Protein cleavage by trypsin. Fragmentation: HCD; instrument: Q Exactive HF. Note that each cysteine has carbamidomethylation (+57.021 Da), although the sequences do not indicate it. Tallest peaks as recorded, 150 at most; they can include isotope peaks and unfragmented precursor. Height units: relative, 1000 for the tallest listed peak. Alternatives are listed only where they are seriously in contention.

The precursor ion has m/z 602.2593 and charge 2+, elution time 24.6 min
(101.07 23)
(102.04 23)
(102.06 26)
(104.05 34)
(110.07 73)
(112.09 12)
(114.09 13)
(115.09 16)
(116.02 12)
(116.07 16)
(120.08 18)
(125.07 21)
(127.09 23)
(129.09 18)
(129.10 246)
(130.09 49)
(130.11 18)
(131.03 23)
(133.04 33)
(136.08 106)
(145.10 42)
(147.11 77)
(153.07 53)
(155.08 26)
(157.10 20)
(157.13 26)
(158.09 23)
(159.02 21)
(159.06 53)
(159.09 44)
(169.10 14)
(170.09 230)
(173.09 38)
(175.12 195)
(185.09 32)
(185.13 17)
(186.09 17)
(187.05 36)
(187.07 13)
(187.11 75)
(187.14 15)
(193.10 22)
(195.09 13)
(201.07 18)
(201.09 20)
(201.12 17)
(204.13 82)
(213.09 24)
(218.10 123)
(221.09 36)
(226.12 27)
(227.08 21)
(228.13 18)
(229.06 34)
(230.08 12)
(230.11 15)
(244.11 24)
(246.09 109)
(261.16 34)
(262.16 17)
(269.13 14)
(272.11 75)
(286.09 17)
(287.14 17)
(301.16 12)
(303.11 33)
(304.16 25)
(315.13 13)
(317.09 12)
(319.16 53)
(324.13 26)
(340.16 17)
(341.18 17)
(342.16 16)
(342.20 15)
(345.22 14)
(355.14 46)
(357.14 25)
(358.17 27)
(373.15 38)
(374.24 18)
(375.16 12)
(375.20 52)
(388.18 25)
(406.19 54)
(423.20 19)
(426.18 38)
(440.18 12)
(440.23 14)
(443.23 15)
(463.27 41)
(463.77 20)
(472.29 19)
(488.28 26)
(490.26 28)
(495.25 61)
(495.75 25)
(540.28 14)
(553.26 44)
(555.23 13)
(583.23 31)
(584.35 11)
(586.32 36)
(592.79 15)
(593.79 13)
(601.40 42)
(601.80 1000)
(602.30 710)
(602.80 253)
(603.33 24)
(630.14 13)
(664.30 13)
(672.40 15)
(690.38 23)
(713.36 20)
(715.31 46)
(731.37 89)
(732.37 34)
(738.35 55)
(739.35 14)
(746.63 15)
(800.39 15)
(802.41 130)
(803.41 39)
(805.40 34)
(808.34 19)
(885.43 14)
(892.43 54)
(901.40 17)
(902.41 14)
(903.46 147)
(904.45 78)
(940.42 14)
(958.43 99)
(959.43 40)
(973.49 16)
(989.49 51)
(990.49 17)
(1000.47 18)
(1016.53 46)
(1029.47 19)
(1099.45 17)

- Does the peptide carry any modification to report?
  Yes - deamidation on N9.

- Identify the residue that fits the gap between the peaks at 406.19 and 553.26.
  They sit 147.07 apart, and that matches phenylalanine (F) (residue mass 147.07).

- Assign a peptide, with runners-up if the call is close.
  NMGYGQFSN(+0.98)GK (prob. 0.99)

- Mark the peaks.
  129.10 → y1-H2O+
218.10 → a2+
246.09 → b2+
136.08 → immonium Y
958.43 → y9+
204.13 → y2+
147.11 → y1+
187.11 → y2-NH3+
738.35 → y7+
406.19 → y4+
319.16 → y3+
130.09 → y1-NH3+
553.26 → y5+
959.43 → y9+ M+1
104.05 → immonium M
229.06 → b2-NH3+
303.11 → b3+
388.18 → y4-H2O+
101.07 → immonium Q
120.08 → immonium F
130.11 → y1-H2O+ M+1
901.40 → y8+
286.09 → b3-NH3+
940.42 → y9-H2O+
739.35 → y7+ M+1
902.41 → y8+ M+1
664.30 → y6-NH3+

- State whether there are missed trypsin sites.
  No site was missed.